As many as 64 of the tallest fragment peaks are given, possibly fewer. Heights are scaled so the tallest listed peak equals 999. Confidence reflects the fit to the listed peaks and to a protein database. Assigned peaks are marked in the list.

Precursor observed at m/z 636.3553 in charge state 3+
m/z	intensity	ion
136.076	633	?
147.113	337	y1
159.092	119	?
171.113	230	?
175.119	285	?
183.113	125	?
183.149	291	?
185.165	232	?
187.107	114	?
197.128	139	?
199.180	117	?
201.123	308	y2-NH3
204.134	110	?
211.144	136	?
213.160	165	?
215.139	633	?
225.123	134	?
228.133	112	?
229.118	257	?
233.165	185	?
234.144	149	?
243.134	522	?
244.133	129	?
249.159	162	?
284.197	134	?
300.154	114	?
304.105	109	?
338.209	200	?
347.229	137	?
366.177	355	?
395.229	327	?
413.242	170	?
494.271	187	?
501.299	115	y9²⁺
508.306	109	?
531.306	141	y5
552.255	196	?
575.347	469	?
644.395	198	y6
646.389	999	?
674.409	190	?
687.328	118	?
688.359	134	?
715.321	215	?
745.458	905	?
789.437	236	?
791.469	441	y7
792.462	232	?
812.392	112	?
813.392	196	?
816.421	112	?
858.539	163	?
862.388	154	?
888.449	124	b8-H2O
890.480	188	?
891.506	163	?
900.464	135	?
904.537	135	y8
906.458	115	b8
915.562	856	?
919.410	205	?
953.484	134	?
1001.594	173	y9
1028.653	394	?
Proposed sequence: EGEKLTFTPIFLE[Methyl]AVAK [unlikely]
Measured neutral mass: 1906.044 Da

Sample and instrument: Sample: Maribacter sp. MAR_2009_72. Sample conditions: strain: MAR_2009_72 (DSM 29384); material: cells; medium: HaHa_100V with 0.3 g/L casamino acids; treatment: galactose; dose: 2 g/L; time: harvest at OD600 0.25. The enzyme used for digestion was trypsin. Which instrument and fragmentation? Q Exactive HF and HCD.